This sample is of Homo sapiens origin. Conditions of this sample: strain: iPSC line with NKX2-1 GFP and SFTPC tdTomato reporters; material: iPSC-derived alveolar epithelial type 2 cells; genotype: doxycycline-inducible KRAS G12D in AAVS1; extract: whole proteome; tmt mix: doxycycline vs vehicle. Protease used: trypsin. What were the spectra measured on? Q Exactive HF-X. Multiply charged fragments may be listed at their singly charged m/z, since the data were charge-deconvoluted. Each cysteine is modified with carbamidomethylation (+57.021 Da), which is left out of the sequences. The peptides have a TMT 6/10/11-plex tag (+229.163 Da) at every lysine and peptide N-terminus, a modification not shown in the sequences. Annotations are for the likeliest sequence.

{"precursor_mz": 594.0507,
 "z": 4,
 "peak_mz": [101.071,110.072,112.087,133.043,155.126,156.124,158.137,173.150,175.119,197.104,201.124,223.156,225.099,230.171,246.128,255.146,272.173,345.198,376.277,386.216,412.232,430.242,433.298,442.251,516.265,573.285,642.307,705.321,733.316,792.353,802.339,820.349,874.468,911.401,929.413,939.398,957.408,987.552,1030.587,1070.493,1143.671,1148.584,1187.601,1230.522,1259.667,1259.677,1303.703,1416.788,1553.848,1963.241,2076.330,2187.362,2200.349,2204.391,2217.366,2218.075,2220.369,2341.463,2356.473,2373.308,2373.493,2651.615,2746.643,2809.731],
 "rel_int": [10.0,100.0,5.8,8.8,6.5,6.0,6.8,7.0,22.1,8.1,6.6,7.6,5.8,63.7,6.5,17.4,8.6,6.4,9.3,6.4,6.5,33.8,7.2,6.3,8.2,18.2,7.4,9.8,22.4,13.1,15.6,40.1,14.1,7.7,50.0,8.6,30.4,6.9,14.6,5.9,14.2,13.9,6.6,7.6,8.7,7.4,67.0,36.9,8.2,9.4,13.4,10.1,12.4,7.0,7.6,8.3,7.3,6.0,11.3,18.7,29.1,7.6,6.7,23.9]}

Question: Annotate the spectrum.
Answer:
175.12  y1
272.17  y2
430.24  y4
1030.59  y8
1143.67  y9
1303.70  y10
1416.79  y11
1553.85  y12
345.20  b1
516.27  b3
573.29  b4
733.32  b5
820.35  b6
957.41  b7
1070.49  b8
1230.52  b9
255.15  y2-NH3
412.23  y4-H2O
802.34  b6-H2O
939.40  b7-H2O
705.32  a5
792.35  a6
929.41  a7
197.10  int SH-CO
225.10  int SH
110.07  H immonium
112.09  R-NH3 immonium
133.04  C(cam) immonium
230.17  intact tag

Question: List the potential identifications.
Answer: DNGGCSHICIAKGDGTPR, 99%

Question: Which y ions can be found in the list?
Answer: y1, y2, y4, y8, y9, y10, y11 and y12.

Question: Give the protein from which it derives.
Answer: Low-density lipoprotein receptor-related protein 5 (LRP5, O75197), residues 1220 to 1237.

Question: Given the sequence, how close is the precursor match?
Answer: Since the calculated m/z is 594.0505, the error works out to +0.3 ppm.